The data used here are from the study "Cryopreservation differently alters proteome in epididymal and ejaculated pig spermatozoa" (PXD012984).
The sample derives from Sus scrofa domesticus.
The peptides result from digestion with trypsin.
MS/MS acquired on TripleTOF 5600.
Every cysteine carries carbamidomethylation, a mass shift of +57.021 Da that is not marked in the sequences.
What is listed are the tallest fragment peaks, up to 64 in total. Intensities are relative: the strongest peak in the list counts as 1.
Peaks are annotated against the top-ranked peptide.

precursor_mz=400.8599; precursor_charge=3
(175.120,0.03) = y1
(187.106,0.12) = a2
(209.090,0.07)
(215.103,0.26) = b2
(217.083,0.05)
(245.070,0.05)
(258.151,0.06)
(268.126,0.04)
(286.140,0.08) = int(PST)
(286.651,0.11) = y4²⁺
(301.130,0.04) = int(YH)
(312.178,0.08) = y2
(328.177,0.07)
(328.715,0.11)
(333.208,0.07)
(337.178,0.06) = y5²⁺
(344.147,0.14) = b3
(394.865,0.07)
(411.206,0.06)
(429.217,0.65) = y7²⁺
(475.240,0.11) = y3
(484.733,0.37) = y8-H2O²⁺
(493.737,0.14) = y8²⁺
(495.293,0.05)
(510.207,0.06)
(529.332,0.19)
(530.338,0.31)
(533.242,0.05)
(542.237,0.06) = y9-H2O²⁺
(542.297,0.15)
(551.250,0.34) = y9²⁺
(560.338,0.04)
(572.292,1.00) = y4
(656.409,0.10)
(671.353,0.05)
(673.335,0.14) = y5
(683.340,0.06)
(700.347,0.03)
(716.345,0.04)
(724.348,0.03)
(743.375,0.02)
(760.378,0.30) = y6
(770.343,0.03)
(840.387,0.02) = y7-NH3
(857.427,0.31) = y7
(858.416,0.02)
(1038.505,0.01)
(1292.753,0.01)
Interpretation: VDEPSTPYHR
Match probability: 99%
Modifications: none
Chemical formula: C52H77N15O18
Monoisotopic mass: 1199.5571 Da
Precursor error: +0.6 ppm
Share of listed intensity explained: 70%
Backbone bonds with an ion: 9 of 9
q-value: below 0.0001